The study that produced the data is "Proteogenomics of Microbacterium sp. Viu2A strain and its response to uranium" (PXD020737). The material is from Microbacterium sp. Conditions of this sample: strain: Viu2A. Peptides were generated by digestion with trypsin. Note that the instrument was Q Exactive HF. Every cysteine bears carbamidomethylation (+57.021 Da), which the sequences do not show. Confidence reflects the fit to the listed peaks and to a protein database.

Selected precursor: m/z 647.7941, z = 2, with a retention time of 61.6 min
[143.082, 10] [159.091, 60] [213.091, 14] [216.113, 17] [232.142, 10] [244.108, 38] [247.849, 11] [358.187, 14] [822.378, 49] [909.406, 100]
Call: AAGWSGDAEAFGR
Assignment confidence: 90%
Lower-ranked matches: none in contention
Molecular formula: C56H79N17O19
Calculated mass: 1293.5738 Da
Mass error: -0.1 ppm
Intensity explained: 88%
Bonds covered: 4 of 12
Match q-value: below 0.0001
Residues the ladder does not order: G3-W4, G6-F11, G12-R13
Assigned peaks: 909.406 -> y9, 159.091 -> imm(W), 822.378 -> y8, 244.108 -> internal GW, 216.113 -> internal GW-CO, 143.082 -> b2, 232.142 -> y2